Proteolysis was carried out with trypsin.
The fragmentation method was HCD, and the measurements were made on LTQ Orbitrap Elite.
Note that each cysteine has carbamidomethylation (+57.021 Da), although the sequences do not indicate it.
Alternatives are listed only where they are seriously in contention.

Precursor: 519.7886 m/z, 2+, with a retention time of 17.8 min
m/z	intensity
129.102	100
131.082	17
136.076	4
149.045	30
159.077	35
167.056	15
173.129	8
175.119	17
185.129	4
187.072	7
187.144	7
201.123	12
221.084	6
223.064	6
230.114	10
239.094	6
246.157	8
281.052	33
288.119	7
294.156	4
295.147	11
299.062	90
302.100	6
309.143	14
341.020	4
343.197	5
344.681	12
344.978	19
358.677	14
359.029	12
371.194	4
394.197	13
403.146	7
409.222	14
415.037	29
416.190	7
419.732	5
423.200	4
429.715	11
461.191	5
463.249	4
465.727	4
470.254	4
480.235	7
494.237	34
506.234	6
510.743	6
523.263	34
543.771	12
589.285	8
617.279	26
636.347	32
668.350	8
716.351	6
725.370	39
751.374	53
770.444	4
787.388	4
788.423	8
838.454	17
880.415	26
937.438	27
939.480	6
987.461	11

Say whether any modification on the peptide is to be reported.
No, nothing to report.

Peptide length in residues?
Number of residues: 10.

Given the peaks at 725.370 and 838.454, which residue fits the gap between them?
The difference is 113.084, which corresponds to leucine or isoleucine (L/I), residue mass 113.084.

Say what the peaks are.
{"725.370": "y7", "523.263": "y4-NH3", "175.119": "y1", "838.454": "y8", "201.123": "b2", "668.350": "y6", "173.129": "a2", "419.732": "y8++", "470.254": "y9++"}

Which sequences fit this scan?
VTIGGAEVHR (0.99)